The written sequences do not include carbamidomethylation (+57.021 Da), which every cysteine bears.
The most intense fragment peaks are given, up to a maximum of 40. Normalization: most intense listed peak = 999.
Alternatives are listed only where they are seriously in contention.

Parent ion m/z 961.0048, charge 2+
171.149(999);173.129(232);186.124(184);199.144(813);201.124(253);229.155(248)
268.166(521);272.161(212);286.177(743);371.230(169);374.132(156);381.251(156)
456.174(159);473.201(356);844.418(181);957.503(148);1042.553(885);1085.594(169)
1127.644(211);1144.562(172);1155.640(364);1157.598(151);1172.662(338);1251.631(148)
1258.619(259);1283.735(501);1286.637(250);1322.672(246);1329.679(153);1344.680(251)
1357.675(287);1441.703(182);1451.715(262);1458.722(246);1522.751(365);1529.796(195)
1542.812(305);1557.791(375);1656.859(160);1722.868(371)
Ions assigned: a2+ = 171.149 | b10+ = 1042.553 | b2+ = 199.144 | b3+ = 286.177 | b3-H2O+ = 268.166 | b12+ = 1283.735 | y16+ = 1722.868 | y14+ = 1522.751 | b11+ = 1155.640 | b15+ = 1542.812 | y13+ = 1451.715 | internal SL = 201.124 | y12+ = 1322.672 | internal SL-CO = 173.129 | internal SLA = 272.161 | a11+ = 1127.644 | internal VSLA = 371.230 | b16+ = 1656.859 | b4-H2O+ = 381.251 | internal SGDN = 374.132 | y11+ = 1251.631
Ranking:
  VVSLAEATRDIKSGDNVF (confidence 0.99)
Mods: none
Intensity explained: 65%
Protein: Acetyl-CoA hydrolase (acer-1, Q18599)
Protein's organism: Caenorhabditis elegans
Neutral mass: 1919.995 Da
Peptide ends: one end was not made by the enzyme

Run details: This one is from Caenorhabditis elegans. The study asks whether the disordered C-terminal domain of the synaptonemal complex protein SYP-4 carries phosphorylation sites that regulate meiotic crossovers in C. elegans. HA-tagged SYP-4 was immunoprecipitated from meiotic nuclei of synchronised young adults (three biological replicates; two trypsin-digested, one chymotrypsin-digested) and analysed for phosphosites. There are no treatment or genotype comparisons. Experimental condition: strain: syp-4::ha(ie29); gfp::cosa-1(meIs8); genotype: HA-tagged SYP-4, GFP-tagged COSA-1; material: meiotic nuclei from germline; time: young adult (48 hours after L1); medium: peptone-enriched nematode growth medium with E. coli OP50; treatment: bait: anti-HA antibody (SYP-4::HA); extract: anti-HA immunoprecipitation, in-gel digestion. Digestion was done with chymotrypsin.